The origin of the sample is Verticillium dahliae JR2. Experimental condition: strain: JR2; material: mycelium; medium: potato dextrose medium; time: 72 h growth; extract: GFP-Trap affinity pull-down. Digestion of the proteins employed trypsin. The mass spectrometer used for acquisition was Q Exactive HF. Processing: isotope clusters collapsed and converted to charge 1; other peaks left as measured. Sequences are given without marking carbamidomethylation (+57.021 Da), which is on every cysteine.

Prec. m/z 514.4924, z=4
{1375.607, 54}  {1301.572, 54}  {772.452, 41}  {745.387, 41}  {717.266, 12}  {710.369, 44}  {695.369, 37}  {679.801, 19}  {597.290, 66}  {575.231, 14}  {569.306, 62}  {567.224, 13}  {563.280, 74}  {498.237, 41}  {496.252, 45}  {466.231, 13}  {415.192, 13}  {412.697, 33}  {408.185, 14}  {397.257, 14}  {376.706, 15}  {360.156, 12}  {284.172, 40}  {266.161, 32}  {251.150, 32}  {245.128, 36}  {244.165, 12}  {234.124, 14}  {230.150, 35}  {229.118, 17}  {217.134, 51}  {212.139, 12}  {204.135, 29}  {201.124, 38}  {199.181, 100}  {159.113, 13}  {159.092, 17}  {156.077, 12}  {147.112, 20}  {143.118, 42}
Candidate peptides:
  LIPFVTDQAYDGQGDIHK, carrying a calcium ion in place of two protons (+37.947 Da) at an undetermined site | about even, 40%
  something unlisted | about even, 60%
Neutral mass: 2053.940 Da
Annotation:
y1: 147.112
a2: 199.181
y2-H2O: 266.161
y2: 284.172
y3: 397.257
y5: 569.306
b11: 1301.572